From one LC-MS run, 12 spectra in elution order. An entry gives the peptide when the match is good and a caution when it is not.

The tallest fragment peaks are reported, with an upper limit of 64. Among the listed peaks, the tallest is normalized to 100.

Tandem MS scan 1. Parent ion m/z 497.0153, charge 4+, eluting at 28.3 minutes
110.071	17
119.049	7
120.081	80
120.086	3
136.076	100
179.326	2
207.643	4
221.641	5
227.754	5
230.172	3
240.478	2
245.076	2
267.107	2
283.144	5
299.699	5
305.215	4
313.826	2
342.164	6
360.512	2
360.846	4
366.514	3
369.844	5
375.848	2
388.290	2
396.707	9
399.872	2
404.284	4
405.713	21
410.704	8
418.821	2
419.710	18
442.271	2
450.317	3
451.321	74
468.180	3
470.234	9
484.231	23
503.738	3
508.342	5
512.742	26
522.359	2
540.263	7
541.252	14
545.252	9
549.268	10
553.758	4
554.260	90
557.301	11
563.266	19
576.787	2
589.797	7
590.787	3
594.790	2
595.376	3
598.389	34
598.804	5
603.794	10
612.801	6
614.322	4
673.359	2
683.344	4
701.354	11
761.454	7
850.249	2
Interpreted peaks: 110.071: Imm-H; 120.081: Imm-F; 136.076: Imm-Y; 221.641: b(1)^2+; 267.107: HE internal; 299.699: y(2)^2+; 305.215: tag ion; 342.164: b(7)^3+; 375.848: b(8)^3+; 410.704: b(5)-H2O^2+; 419.710: b(5)^2+; 442.271: b(1); 451.321: y(1); 484.231: b(6)^2+; 503.738: b(7)-H2O^2+; 512.742: b(7)^2+; 554.260: b(8)-H2O^2+; 557.301: b(2); 563.266: b(8)^2+; 598.389: y(2); 603.794: b(9)-H2O^2+; 612.801: b(9)^2+; 614.322: b(3); 673.359: a(4); 683.344: b(4)-H2O; 701.354: b(4); 761.454: y(3)
Ranked matches:
1) [TMTpro]-HDGSHEGTVYFK[TMTpro]: 99%

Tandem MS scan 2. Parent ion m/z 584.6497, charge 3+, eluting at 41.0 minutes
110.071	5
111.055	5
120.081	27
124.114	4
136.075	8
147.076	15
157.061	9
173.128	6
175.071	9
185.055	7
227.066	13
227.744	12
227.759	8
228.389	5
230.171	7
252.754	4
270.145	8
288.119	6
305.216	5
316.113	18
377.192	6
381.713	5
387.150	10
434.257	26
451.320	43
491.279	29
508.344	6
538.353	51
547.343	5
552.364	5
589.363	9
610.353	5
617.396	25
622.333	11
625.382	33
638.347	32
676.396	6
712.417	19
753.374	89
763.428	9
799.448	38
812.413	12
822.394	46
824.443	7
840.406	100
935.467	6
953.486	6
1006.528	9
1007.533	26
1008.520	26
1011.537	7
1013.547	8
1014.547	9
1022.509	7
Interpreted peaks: 120.081: Imm-F; 147.076: SS-CO internal; 157.061: SS-H2O internal; 175.071: SS internal; 305.216: tag ion; 434.257: b(1); 451.320: y(1); 491.279: b(2); 538.353: y(2); 610.353: a(3); 622.333: y(9)-H2O^2+; 625.382: y(3); 638.347: b(3); 712.417: y(4); 753.374: b(4); 799.448: y(5); 812.413: a(5); 822.394: b(5)-H2O; 840.406: b(5); 953.486: b(6); 1022.509: b(7)-H2O
Ranked matches:
1) [TMTpro]-EGFDSISSSSK[TMTpro]: 99%

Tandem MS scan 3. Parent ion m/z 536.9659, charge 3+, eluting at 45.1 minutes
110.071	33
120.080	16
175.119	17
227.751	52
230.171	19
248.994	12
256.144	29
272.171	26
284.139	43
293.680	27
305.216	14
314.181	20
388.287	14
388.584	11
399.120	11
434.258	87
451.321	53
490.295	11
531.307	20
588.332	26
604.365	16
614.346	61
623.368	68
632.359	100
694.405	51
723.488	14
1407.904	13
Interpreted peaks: 256.144: PW-CO internal; 284.139: PW internal; 305.216: tag ion; 434.258: b(1); 451.321: y(1); 531.307: b(2); 604.365: a(3); 614.346: b(3)-H2O; 623.368: y(3); 632.359: b(3); 694.405: y(4)
Ranked matches:
1) [TMTpro]-EPTPWAGDK[TMTpro]: 99%

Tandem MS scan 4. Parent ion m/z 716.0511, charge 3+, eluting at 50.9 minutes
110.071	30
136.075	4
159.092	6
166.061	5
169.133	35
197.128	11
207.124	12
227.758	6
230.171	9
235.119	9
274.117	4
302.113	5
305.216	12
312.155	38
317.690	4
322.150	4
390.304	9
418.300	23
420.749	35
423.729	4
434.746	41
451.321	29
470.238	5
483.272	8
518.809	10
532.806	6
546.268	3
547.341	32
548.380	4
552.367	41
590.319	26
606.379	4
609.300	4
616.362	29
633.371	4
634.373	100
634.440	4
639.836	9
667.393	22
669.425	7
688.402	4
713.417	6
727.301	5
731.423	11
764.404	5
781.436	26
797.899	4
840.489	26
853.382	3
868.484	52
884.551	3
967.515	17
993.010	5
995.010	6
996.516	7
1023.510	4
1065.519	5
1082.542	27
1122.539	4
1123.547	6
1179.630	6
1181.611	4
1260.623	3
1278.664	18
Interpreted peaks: 110.071: Imm-H; 159.092: Imm-W; 169.133: PV-CO internal; 197.128: PV internal; 207.124: PH-CO internal; 235.119: PH internal; 274.117: DW-CO internal; 302.113: DW internal; 305.216: tag ion; 312.155: PVD internal; 322.150: SPH internal; 390.304: a(1); 418.300: b(1); 434.746: b(5)^2+; 451.321: y(1); 483.272: b(6)^2+; 532.806: b(7)^2+; 546.268: PHPVD internal; 547.341: b(2); 552.367: y(2); 590.319: b(8)^2+; 606.379: a(3); 616.362: b(3)-H2O; 634.373: b(3); 639.836: y(8)^2+; 667.393: y(3); 713.417: b(4)-H2O; 727.301: PVDWND internal; 731.423: b(4); 764.404: y(4)-NH3; 781.436: y(4); 797.899: b(11)^2+; 840.489: a(5); 868.484: b(5); 967.515: y(5); 1065.519: y(6)-NH3; 1082.542: y(6); 1179.630: b(8); 1181.611: y(7); 1278.664: y(8)
Ranked matches:
1) [TMTpro]-IESPHPVDWNDTK[TMTpro]: 99%

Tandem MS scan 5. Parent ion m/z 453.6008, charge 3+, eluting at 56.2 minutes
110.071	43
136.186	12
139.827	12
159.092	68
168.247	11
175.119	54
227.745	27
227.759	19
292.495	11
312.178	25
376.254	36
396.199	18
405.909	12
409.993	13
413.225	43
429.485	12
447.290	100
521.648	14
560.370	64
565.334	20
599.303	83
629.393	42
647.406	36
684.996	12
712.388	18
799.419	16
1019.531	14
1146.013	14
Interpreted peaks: 110.071: Imm-H; 159.092: Imm-W; 175.119: y(1); 312.178: y(2); 376.254: b(1); 396.199: y(3)-NH3; 413.225: y(3); 447.290: b(2); 560.370: b(3); 599.303: y(4); 629.393: b(4)-H2O; 647.406: b(4); 712.388: y(5); 799.419: y(6)
Ranked matches:
1) [TMTpro]-AALSLWTHR: 99%

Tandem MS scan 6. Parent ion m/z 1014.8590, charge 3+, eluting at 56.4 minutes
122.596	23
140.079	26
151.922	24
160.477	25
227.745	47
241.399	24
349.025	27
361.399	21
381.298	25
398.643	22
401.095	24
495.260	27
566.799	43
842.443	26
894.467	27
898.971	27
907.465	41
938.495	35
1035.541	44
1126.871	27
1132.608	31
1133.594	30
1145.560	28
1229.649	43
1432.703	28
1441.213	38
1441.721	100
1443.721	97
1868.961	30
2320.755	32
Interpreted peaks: 566.799: y(10)^2+; 907.465: b(13)^2+; 938.495: y(8); 1035.541: y(9); 1132.608: y(10); 1229.649: y(11)
Ranked matches:
1) [TMTpro]-MEQQPTRPPQTSQPPPPPPPMPFR: 60%
2) other: 40%

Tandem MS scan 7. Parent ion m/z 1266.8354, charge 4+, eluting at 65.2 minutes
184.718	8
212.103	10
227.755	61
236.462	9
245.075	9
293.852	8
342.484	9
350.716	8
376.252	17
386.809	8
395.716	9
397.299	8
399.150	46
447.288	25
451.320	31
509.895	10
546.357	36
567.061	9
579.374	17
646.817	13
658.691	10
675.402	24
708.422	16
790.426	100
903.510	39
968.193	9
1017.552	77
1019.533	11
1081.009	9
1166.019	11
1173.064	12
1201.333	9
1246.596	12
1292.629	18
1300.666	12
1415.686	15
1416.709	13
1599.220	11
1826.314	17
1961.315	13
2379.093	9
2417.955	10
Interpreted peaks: 212.103: NP internal; 245.075: ED internal; 376.252: b(1); 399.150: PADD internal; 447.288: b(2); 451.320: y(1); 546.357: b(3); 579.374: y(2); 646.817: y(8)^2+; 675.402: b(4); 708.422: y(3); 790.426: b(5); 903.510: b(6); 1017.552: b(7); 1292.629: y(8); 1300.666: b(10); 1415.686: b(11)
Ranked matches:
1) [TMTpro]-AAVEDINPADDPNNQGEDEFEEAEQVREENLPDENEEQK[TMTpro]: 90%

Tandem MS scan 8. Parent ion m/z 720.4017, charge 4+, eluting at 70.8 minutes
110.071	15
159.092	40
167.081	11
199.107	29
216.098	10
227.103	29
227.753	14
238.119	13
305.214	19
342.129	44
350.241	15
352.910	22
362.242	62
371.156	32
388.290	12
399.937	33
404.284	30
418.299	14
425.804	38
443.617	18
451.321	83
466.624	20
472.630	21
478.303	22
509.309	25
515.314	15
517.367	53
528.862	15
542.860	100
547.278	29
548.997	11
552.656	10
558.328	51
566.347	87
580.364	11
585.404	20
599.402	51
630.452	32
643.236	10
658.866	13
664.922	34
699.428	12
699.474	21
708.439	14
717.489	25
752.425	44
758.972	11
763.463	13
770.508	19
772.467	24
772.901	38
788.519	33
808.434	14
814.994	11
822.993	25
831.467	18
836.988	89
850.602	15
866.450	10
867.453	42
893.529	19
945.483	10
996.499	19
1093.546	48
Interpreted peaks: 110.071: Imm-H; 159.092: Imm-W; 199.107: PE-CO internal; 216.098: SQ internal; 227.103: PE internal; 305.214: tag ion; 342.129: PED internal; 362.242: b(4)^3+; 399.937: b(5)^3+; 418.299: b(1); 425.804: b(2)^2+; 443.617: b(6)^3+; 451.321: y(1); 472.630: b(7)^3+; 515.314: b(8)^3+; 542.860: b(4)^2+; 547.278: y(6)^2+; 558.328: b(9)^3+; 566.347: y(2); 599.402: b(5)^2+; 643.236: PEDWD internal; 664.922: b(6)^2+; 699.428: b(7)-H2O^2+; 708.439: b(7)^2+; 752.425: y(3); 763.463: b(8)-H2O^2+; 772.467: b(8)^2+; 836.988: b(9)^2+; 850.602: b(2); 867.453: y(4); 893.529: b(10)^2+; 996.499: y(5); 1093.546: y(6)
Ranked matches:
1) [TMTpro]-IK[TMTpro]PHLMSQELPEDWDK[TMTpro]: 99%

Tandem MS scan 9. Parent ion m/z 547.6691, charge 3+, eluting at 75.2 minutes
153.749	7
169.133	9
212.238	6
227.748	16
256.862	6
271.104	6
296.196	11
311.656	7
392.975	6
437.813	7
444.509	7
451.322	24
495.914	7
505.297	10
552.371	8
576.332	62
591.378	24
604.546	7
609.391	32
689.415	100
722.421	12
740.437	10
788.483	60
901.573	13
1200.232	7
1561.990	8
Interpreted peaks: 296.196: y(3)-H2O^2+; 451.322: y(1); 505.297: b(2); 552.371: y(2); 576.332: b(3); 591.378: y(3)-H2O; 609.391: y(3); 689.415: b(4); 722.421: y(4)-H2O; 740.437: y(4); 788.483: b(5); 901.573: b(6)
Ranked matches:
1) [TMTpro]-AEALVLMGTK[TMTpro]: 99%

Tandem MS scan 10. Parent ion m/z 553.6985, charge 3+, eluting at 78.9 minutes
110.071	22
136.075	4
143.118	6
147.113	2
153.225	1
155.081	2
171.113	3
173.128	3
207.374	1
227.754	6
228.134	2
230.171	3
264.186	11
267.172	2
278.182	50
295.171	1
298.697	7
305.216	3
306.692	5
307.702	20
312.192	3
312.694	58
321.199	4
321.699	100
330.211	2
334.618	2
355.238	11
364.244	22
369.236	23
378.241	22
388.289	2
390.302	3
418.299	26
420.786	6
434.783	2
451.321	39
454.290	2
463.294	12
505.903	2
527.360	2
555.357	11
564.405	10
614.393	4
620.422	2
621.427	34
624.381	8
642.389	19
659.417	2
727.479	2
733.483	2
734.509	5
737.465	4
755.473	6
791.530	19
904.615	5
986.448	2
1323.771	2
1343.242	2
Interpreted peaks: 110.071: Imm-H; 143.118: IG-CO internal; 171.113: IG internal; 228.134: GLG internal; 278.182: b(2)^2+; 305.216: tag ion; 312.694: b(3)-H2O^2+; 321.699: b(3)^2+; 369.236: b(4)-H2O^2+; 378.241: b(4)^2+; 390.302: a(1); 418.299: b(1); 434.783: b(5)^2+; 451.321: y(1); 454.290: b(6)-H2O^2+; 463.294: b(6)^2+; 527.360: a(2); 555.357: b(2); 564.405: y(2); 614.393: a(3); 621.427: y(3); 624.381: b(3)-H2O; 642.389: b(3); 727.479: a(4); 734.509: y(4); 737.465: b(4)-H2O; 755.473: b(4); 791.530: y(5); 904.615: y(6)
Ranked matches:
1) [TMTpro]-LHSLIGLGIK[TMTpro]: 99%

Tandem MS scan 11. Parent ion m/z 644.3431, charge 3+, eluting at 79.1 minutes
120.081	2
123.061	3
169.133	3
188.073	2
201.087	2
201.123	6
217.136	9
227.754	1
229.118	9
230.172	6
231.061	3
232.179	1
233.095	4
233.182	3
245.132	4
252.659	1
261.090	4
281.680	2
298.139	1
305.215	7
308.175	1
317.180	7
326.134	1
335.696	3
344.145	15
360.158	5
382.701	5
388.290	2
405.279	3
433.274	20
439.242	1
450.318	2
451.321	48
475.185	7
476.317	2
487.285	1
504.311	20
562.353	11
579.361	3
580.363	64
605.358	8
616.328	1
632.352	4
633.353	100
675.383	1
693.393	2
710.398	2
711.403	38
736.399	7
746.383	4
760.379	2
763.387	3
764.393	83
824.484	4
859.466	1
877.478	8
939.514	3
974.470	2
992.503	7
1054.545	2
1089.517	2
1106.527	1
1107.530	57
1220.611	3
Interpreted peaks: 201.087: AE internal; 201.123: LD-CO internal; 217.136: ML-CO internal; 229.118: LD internal; 231.061: DD internal; 233.095: EM-CO internal; 245.132: ML internal; 261.090: EM internal; 281.680: y(2)-H2O^2+; 305.215: tag ion; 344.145: LDD internal; 360.158: MLD internal; 405.279: a(1); 433.274: b(1); 451.321: y(1); 475.185: MLDD internal; 476.317: a(2); 487.285: b(2)-NH3; 504.311: b(2); 562.353: y(2)-H2O; 580.363: y(2); 605.358: a(3); 616.328: b(3)-NH3; 633.353: b(3); 693.393: y(3)-H2O; 711.403: y(3); 736.399: a(4); 746.383: b(4)-H2O; 764.393: b(4); 824.484: y(4); 859.466: b(5)-H2O; 877.478: b(5); 939.514: y(5); 992.503: b(6); 1054.545: y(6); 1089.517: b(7)-H2O; 1107.530: b(7); 1220.611: b(8)
Ranked matches:
1) [TMTpro]-QAEMLDDLMEK[TMTpro]: 99%

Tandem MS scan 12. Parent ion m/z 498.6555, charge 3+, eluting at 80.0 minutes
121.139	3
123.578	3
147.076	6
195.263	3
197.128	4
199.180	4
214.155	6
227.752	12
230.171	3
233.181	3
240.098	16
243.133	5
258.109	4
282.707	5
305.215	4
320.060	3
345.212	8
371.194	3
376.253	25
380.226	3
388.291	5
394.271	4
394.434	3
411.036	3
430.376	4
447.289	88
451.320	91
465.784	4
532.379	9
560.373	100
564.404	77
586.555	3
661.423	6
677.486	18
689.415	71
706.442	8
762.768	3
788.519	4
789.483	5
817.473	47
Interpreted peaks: 240.098: EQ-H2O internal; 243.133: LE internal; 258.109: EQ internal; 282.707: y(2)^2+; 305.215: tag ion; 371.194: LEQ internal; 376.253: b(1); 447.289: b(2); 451.320: y(1); 532.379: a(3); 560.373: b(3); 564.404: y(2); 661.423: a(4); 677.486: y(3); 689.415: b(4); 788.519: y(4)-NH3; 789.483: a(5); 817.473: b(5)
Ranked matches:
1) [TMTpro]-AALEQLLK[TMTpro]: 99%

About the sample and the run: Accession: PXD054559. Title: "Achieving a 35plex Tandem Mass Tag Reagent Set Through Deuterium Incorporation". The biological source of the sample is Homo sapiens. Sample conditions: material: cells. Proteolysis was carried out with trypsin. The experiment used HCD for fragmentation.